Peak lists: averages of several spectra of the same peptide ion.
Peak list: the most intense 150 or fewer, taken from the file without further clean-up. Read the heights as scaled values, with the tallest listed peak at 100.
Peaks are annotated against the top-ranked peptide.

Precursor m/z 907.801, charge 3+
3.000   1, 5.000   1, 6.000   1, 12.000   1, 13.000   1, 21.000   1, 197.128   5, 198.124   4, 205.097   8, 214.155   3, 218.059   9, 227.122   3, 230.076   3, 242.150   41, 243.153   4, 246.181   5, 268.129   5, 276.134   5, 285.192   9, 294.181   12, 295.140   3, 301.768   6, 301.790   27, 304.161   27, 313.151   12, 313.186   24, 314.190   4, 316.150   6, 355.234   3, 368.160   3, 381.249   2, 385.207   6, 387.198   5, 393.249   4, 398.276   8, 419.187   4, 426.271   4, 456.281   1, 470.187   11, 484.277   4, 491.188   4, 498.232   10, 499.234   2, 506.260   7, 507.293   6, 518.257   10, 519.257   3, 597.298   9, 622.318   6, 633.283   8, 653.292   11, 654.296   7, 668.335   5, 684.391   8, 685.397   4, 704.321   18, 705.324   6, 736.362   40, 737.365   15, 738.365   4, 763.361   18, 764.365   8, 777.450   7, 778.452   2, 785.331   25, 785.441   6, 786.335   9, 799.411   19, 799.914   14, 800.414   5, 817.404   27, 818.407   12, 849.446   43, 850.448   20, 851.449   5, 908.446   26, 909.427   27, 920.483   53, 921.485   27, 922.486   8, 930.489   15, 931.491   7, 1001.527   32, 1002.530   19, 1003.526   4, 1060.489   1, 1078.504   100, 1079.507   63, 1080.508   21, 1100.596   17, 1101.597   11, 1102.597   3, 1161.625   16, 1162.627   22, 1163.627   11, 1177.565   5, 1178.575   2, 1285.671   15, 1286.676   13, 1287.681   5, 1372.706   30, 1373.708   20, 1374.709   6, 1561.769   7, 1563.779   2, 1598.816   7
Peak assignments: y9 1001.527; y7 817.404; y2 304.161; y9 iso1 1002.530; y6 704.321; y10 1100.596; y8 930.489; y12 1285.671; y12 iso1 1286.676; y7 iso1 818.407; y10 iso1 1101.597; y4 518.257; b12-H2O²⁺ 597.298; y5 633.283; y8 iso1 931.491; y6 iso1 705.324; y12 iso2 1287.681; b3-H2O 268.129; y3 419.187; y9 iso2 1003.526; y4 iso1 519.257; y10 iso2 1102.597; GLLA internal 355.234
Hits:
* VADGLLAKEGC[+57.0215]PQPGQVAIIADVDER (90%)
Calculated mass: 2720.3803 Da | Matched intensity: 21% | Bonds covered: 10 of 25 | Stretches of unproven order: V1-P14, G15-Q16, E25-R26

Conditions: Species of origin: Escherichia coli. Spectra were acquired by HCD fragmentation.